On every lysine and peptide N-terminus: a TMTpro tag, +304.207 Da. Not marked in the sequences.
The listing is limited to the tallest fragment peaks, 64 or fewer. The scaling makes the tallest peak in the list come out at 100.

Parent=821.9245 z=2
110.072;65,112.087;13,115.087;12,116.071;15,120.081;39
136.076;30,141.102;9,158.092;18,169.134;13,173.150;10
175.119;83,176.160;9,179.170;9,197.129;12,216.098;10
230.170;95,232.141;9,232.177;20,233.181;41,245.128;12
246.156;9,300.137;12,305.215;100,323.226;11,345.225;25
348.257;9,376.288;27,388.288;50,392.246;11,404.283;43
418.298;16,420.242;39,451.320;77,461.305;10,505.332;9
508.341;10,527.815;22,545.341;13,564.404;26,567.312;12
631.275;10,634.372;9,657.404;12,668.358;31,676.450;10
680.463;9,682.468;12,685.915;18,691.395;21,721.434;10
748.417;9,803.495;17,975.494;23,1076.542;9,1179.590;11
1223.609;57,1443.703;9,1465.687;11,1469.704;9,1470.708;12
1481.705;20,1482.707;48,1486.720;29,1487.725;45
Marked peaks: 175.119 -> y1 +R; 232.141 -> y2 +G; 345.225 -> y3 +L; 975.494 -> y9; 1076.542 -> y10 +T; 1223.609 -> y11 +F; 420.242 -> b1 +D; 567.312 -> b2 +F; 668.358 -> b3 +T; 158.092 -> y1-NH3; 392.246 -> a1; 300.137 -> internal-PVC; 631.275 -> internal-PVCTTE; 112.087 -> immonium R-NH3; 120.081 -> immonium F; 305.215 -> whole tag
Potential peptides:
  DFTPVCTTELGR (confident)
Mods: only the fixed ones
Chemical formula: C65[13C]7H116N16[15N]2O23S
Error: -0.8 ppm
Explained intensity: 33%
Protein: Peroxiredoxin-6 (PRDX6, P30041)
Position in protein: 42-53
Species: Homo sapiens
Order not shown by the fragments: P4-E9

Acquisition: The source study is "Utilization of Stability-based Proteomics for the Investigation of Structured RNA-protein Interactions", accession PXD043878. Sampled organism(s): Homo sapiens. The sample: strain: LNCaP; material: nuclear lysate. The digesting enzyme was trypsin. Data were collected with HCD fragmentation on Orbitrap Exploris 480.